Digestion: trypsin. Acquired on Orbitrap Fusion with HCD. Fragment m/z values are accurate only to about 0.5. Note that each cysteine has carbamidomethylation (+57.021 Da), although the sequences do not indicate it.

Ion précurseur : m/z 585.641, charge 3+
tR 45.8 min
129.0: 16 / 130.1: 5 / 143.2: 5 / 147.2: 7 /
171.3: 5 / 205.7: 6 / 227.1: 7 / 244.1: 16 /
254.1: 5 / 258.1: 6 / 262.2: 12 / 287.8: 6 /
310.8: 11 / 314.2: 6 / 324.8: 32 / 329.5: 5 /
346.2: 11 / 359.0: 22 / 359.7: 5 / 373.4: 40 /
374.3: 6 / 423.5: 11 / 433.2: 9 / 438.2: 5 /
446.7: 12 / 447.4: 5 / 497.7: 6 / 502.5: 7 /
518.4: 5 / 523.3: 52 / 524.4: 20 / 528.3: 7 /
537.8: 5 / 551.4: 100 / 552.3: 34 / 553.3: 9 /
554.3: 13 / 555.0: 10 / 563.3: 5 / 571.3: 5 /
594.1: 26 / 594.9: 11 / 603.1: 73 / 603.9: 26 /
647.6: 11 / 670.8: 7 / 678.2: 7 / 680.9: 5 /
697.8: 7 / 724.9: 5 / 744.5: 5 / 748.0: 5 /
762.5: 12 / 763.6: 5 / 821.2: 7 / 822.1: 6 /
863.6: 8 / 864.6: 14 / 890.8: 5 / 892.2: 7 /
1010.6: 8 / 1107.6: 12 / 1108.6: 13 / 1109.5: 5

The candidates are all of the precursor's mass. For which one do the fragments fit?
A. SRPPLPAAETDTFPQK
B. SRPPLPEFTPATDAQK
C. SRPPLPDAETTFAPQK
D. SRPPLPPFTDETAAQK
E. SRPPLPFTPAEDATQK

The answer is D, SRPPLPPFTDETAAQK. b and y ions with a match: 12 for A, 11 for B, 11 for C, 21 for D and 13 for E.

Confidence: 0.99
Peak labels: 147.2 y1+, 171.3 b3++, 227.1 b2-NH3+, 244.1 b2+, 324.8 b6++, 346.2 y3+, 373.4 b7++, 438.2 b4+, 446.7 b8++, 518.4 y5+, 523.3 a5+, 551.4 b5+, 552.3 b5+ isotope, 554.3 y10++, 555.0 b10++, 603.1 y11++, 647.6 y6+, 744.5 y7-H2O+, 762.5 y7+, 763.6 y7+ isotope, 864.6 a8+, 1010.6 y9+, 1107.6 y10+, 1108.6 b10+, 1109.5 b10+ isotope